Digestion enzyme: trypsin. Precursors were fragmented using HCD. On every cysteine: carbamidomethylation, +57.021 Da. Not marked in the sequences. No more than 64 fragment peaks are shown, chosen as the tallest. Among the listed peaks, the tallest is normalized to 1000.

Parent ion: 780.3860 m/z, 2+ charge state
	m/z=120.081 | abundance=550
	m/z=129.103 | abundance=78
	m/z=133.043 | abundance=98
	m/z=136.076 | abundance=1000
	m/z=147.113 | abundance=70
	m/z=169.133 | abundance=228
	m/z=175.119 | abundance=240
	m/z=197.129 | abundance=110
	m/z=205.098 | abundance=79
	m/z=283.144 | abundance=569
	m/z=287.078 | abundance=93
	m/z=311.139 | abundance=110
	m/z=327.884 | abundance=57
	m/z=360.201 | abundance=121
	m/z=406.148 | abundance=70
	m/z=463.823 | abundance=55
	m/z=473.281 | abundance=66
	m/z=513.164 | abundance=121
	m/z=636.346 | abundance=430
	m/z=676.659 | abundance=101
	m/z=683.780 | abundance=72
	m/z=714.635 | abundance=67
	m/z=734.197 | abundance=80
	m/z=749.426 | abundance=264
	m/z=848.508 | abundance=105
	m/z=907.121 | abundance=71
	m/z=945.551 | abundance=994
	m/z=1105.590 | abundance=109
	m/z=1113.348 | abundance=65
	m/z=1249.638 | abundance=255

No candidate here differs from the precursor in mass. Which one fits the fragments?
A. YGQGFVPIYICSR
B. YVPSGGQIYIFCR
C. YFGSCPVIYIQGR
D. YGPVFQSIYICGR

C.

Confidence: confident
Peak annotations:
175.119 → y1
360.201 → y3
473.281 → y4
636.346 → y5
749.426 → y6
848.508 → y7
945.551 → y8
1105.590 → y9
1249.638 → y11
311.139 → b2
283.144 → a2
169.133 → internal-PV-CO
197.129 → internal-PV
205.098 → internal-FG
120.081 → imm. F
133.043 → imm. C(cam)
136.076 → imm. Y